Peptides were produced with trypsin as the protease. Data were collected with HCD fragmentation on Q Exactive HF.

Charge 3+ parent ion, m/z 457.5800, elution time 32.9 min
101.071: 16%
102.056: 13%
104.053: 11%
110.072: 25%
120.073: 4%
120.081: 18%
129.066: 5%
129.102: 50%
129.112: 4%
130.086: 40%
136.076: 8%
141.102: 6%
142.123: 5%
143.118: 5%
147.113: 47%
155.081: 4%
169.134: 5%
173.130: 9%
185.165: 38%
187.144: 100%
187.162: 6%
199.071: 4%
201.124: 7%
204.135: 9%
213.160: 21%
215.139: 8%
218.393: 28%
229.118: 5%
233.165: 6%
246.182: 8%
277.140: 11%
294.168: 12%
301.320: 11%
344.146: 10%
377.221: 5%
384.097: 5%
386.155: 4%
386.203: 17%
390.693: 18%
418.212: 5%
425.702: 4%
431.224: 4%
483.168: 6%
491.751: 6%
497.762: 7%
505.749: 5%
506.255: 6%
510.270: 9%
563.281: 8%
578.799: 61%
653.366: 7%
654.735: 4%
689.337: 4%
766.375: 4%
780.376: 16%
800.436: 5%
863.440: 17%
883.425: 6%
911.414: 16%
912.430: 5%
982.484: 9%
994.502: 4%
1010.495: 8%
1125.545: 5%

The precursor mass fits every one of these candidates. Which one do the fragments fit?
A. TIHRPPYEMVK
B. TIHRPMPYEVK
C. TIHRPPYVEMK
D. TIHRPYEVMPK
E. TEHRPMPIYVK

A fits best. Matched b and y ion counts: 13 for A, 9 for B, 7 for C, 6 for D and 4 for E.

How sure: 99%
Assigned peaks: 187.144: a2, 578.799: y9(2+), 129.102: y1-H2O, 147.113: y1, 130.086: y1-NH3, 110.072: immonium H, 386.203: y9(3+), 863.440: y7, 102.056: immonium E, 294.168: internal-HR, 104.053: immonium M, 510.270: y8(2+), 215.139: b2, 136.076: immonium Y, 246.182: y2, 563.281: b9(2+), 497.762: b8(2+), 506.255: y4, 377.221: y3, 1125.545: b9, 994.502: b8, 766.375: y6, 129.112: immonium R